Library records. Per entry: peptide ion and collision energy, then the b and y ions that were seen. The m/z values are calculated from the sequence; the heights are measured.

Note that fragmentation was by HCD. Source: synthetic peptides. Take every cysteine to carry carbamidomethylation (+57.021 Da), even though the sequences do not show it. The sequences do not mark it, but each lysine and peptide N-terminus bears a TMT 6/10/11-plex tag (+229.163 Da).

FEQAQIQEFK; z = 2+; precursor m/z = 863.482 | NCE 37
<peaks>
376.276   509 [y1]
377.239   410 [b1]
506.281   679 [b2]
523.344   509 [y2]
634.340   709 [b3]
652.387   330 [y3]
705.377   549 [b4]
780.445   390 [y4]
833.435   999 [b5]
893.529   290 [y5]
946.520   350 [b6]
1021.588   140 [y6]
1074.578   210 [b7]
1092.625   190 [y7]
1203.621   240 [b8]
1220.684   90 [y8]
1349.726   80 [y9]
1350.689   100 [b9]
</peaks>

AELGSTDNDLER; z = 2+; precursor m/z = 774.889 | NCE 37
<peaks>
175.119   839 [y1]
301.207   360 [b1]
304.162   80 [y2]
417.246   999 [y3]
430.250   749 [b2]
532.273   80 [y4]
543.334   310 [b3]
600.355   270 [b4]
646.315   839 [y5]
687.387   230 [b5]
761.342   60 [y6]
788.435   110 [b6]
862.390   60 [y7]
903.462   500 [b7]
949.422   80 [y8]
1006.444   310 [y9]
1017.505   90 [b8]
1119.528   300 [y10]
1132.532   609 [b9]
1245.616   70 [b10]
1248.570   210 [y11]
</peaks>

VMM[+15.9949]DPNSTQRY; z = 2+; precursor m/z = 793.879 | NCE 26
<peaks>
329.239   43 [b1]
703.342   43 [b10²⁺]
722.341   521 [b4]
865.416   999 [y7]
1258.519   43 [y10]
</peaks>

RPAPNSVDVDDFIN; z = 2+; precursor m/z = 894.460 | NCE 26
<peaks>
246.145   30 [y2]
386.271   80 [b1]
393.213   10 [y3]
476.282   20 [b7²⁺]
533.796   370 [b8²⁺]
554.361   30 [b3]
583.330   70 [b9²⁺]
640.843   420 [b10²⁺]
698.357   999 [b11²⁺]
722.336   20 [y6]
765.457   20 [b5]
771.891   819 [b12²⁺]
828.433   789 [b13²⁺]
951.557   40 [b7]
1066.584   60 [b8]
1165.653   20 [b9]
1234.559   10 [y11]
1280.680   20 [b10]
1395.707   30 [b11]
1402.649   20 [y13]
1542.775   20 [b12]
</peaks>

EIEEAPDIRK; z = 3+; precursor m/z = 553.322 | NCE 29
<peaks>
323.234   999 [y3²⁺]
359.213   20 [b1]
376.276   20 [y1]
464.793   190 [y6²⁺]
529.314   30 [y7²⁺]
601.339   30 [b3]
650.377   30 [y9²⁺]
730.382   100 [b4]
801.419   50 [b5]
1013.499   330 [b7]
</peaks>

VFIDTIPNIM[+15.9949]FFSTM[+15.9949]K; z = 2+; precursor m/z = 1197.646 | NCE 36
<peaks>
329.239   609 [b1]
376.276   260 [y1]
476.307   559 [b2]
523.311   70 [y2]
589.391   260 [b3]
624.359   70 [y3]
704.418   999 [b4]
711.391   90 [y4]
805.466   969 [b5]
858.459   40 [y5]
918.550   679 [b6]
1005.528   40 [y6]
1015.603   10 [b7]
1129.646   70 [b8]
1242.729   40 [b9]
1476.743   20 [y10]
</peaks>

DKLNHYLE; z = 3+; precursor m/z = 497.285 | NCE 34
<peaks>
148.060   50 [y1]
261.145   80 [y2]
345.197   20 [b1]
351.731   20 [b2²⁺]
408.273   60 [b3²⁺]
465.295   999 [b4²⁺]
533.824   999 [b5²⁺]
615.356   50 [b6²⁺]
929.582   30 [b4]
</peaks>